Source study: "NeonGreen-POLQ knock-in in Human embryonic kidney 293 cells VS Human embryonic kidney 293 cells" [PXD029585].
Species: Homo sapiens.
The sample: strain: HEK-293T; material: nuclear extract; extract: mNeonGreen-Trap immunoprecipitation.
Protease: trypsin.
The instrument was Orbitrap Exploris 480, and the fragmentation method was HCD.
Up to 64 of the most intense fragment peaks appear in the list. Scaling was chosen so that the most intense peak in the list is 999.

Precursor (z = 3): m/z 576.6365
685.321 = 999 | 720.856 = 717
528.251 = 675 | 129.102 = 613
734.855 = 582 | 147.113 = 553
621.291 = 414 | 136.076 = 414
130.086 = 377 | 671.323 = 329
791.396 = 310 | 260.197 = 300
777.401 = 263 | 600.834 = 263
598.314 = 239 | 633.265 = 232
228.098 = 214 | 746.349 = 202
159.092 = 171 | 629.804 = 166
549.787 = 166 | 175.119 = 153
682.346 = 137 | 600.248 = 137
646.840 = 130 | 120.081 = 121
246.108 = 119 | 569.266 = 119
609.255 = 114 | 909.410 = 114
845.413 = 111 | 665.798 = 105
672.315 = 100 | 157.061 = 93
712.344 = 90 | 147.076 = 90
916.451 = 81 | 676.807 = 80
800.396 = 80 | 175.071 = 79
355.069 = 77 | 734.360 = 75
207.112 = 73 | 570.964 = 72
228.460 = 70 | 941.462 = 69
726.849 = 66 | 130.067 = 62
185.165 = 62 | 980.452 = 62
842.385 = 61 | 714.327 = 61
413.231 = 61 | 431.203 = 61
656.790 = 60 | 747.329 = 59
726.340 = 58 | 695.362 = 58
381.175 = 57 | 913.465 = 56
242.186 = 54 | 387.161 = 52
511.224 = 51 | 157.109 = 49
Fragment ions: y1 at 147.113; y2 at 260.197; b6 at 528.251; b7 at 714.327; b12++ at 621.291; b13++ at 685.321; b14++ at 734.855; b15++ at 791.396; y1-H2O at 129.102; y1-NH3 at 130.086; y2-H2O at 242.186; y15-H2O++ at 777.401; b6-NH3 at 511.224; b13-NH3++ at 676.807; b14-NH3++ at 726.340; precursor-NH3+++ at 570.964; imm(W) at 159.092
Proposed sequence: RGAAGDWGERANQVLK
Certainty: very likely, 90%
Calculated mass: 1726.8863 Da
Error: +0.8 ppm
Intensity explained: 48%
Bonds covered: 6 of 15
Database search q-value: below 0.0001
Source protein: Nucleolar and coiled-body phosphoprotein 1 (NOLC1, Q14978)
Position in protein: 648-663
Organism: Homo sapiens